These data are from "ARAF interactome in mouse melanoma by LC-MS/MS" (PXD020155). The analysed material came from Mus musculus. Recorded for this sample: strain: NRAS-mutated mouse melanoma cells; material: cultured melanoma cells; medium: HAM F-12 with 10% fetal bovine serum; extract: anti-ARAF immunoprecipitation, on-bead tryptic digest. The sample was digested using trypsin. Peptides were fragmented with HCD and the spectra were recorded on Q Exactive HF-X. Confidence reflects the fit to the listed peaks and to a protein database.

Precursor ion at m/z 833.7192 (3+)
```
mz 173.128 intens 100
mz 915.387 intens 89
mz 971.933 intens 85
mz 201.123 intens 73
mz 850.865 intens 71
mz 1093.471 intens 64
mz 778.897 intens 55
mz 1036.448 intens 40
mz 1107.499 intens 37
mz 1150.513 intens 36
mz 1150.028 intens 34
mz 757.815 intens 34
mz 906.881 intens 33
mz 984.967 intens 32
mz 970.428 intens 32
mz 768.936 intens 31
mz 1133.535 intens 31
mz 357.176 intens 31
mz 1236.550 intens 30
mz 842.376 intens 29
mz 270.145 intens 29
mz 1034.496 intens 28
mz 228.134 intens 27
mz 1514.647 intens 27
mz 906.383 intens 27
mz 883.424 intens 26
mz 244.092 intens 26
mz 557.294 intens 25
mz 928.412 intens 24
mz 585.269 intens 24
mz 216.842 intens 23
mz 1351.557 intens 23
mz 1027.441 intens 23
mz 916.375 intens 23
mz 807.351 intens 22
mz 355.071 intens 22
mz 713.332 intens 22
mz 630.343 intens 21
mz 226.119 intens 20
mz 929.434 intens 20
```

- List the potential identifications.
    SLLNEIESVYDEHQEQHSEGR (99%)

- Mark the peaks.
  a(2)	173.128
b(2)	201.123
LN internal	228.134
NE internal	244.092
LNE internal	357.176
b(5)	557.294
y(5)	585.269
y(6)	713.332
y(12)++	757.815
y(13)++	807.351
y(7)	842.376
y(14)++	850.865
y(15)-H2O++	906.383
y(15)-NH3++	906.881
y(15)++	915.387
y(8)	970.428
y(16)++	971.933
y(17)-H2O++	1027.441
y(17)++	1036.448
y(18)++	1093.471
y(9)	1107.499
y(19)++	1150.028
y(10)	1236.550
y(11)	1351.557

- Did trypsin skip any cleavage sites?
  No site was missed.

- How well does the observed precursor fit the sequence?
  Calc. m/z 833.7176, error +1.9 ppm.

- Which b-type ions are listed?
  b2 and b5.

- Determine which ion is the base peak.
  m/z 173.128 is assigned as a(2), that is, the first 2 residues (SL), charge 1+, minus CO.